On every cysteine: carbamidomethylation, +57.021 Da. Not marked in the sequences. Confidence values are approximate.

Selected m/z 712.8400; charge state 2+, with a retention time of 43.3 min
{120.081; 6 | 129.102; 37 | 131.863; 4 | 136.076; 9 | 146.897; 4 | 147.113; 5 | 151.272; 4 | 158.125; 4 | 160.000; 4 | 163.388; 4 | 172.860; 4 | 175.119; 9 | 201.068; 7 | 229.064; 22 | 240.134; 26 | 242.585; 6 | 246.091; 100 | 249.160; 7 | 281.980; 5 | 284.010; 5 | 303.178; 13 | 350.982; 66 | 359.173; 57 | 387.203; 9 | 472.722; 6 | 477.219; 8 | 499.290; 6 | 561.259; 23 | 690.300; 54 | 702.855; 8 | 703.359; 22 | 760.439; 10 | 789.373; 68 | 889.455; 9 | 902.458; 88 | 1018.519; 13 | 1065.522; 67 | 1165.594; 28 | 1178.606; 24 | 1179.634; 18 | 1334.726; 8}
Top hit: MNLYLVEEEQR isolated at M+1 (90%)
Molecular formula: C61H98N16O21S
Calculated monoisotopic mass: 1422.6813 Da
Share of listed intensity explained: 61%
Protein: E3 ubiquitin-protein ligase TRIM17 (TRIM17, Q9Y577)
Species: Homo sapiens
Observed mass: 1423.665 Da (M+1 peak)
Identified fragments:
m/z 136.08: immonium Y
m/z 175.12: y(1)+
m/z 229.06: b(2)-NH3+
m/z 246.09: b(2)+
m/z 303.18: y(2)+
m/z 359.17: b(3)+
m/z 561.26: y(4)+
m/z 690.30: y(5)+
m/z 789.37: y(6)+
m/z 902.46: y(7)+
m/z 1065.52: y(8)+
m/z 1178.61: y(9)+

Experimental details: The sample originates from Homo sapiens. Enzyme: trypsin. For these spectra the fragmentation method was HCD.